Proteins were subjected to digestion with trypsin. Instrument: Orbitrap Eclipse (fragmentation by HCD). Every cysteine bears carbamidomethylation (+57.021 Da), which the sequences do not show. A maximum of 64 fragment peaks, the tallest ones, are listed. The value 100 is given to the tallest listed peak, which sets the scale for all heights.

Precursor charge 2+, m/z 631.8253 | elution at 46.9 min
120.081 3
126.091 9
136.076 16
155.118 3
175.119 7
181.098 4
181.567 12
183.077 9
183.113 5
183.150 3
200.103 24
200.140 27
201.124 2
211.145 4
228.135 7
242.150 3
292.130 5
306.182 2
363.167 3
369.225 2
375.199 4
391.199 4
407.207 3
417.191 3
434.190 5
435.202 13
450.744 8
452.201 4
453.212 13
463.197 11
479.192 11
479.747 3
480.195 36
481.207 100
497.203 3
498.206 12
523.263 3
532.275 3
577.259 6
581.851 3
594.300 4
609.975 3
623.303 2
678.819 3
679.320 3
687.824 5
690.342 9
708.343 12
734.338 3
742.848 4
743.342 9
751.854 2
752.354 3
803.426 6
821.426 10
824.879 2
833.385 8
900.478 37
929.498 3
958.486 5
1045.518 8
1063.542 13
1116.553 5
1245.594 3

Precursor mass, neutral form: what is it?
It comes to 1261.636 Da, via (m/z − 1.00728) × 2.

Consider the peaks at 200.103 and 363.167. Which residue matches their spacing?
The difference is 163.064, which corresponds to tyrosine (Y), residue mass 163.063.

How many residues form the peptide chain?
It contains 11 residues.

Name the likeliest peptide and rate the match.
AQYPLLSDAER
Reliability: almost certain, 99%

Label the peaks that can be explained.
imm Y: 136.076
y1: 175.119
b2-NH3: 183.077
b2: 200.103
b3: 363.167
y3: 375.199
y8++: 450.744
y9++: 532.275
y5: 577.259
y6: 690.342
y7: 803.426
y8: 900.478
y9: 1063.542

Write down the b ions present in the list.
b2 and b3.

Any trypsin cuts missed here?
No site was missed.

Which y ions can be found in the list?
y1, y3, y5, y6, y7, y8 and y9.